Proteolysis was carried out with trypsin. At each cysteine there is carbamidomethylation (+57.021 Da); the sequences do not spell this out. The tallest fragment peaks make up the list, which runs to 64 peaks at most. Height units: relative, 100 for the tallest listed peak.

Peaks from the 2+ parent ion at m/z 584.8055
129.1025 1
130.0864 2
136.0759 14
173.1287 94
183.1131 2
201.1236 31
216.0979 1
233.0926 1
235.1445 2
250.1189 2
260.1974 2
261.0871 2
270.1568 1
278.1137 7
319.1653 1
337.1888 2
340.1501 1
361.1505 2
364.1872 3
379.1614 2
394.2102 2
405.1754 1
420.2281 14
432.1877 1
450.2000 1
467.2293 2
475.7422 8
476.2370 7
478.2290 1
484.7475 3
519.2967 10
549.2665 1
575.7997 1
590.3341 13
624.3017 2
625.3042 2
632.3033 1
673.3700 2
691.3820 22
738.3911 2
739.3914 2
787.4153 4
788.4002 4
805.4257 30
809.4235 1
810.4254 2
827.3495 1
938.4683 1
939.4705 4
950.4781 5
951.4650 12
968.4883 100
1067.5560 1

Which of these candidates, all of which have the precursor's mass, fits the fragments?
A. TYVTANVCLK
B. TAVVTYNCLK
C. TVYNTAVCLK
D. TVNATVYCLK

C, i.e. TVYNTAVCLK.

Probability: 99%
Fragment annotation: {"129.1025": "y(1)-H2O", "130.0864": "y(1)-NH3", "136.0759": "imm(Y)", "173.1287": "a(2)", "183.1131": "b(2)-H2O", "201.1236": "b(2)", "216.0979": "internal NT", "250.1189": "internal YN-CO", "260.1974": "y(2)", "278.1137": "internal YN", "337.1888": "y(6)-H2O 2+", "361.1505": "internal YNT-H2O", "364.1872": "b(3)", "379.1614": "internal YNT", "394.2102": "y(7)-H2O 2+", "420.2281": "y(3)", "450.2000": "internal YNTA", "475.7422": "y(8)-H2O 2+", "476.2370": "y(8)-NH3 2+", "478.2290": "b(4)", "484.7475": "y(8) 2+", "519.2967": "y(4)", "575.7997": "precursor-H2O 2+", "590.3341": "y(5)", "632.3033": "b(6)-H2O", "673.3700": "y(6)-H2O", "691.3820": "y(6)", "787.4153": "y(7)-H2O", "788.4002": "y(7)-NH3", "805.4257": "y(7)", "950.4781": "y(8)-H2O", "951.4650": "y(8)-NH3", "968.4883": "y(8)", "1067.5560": "y(9)"}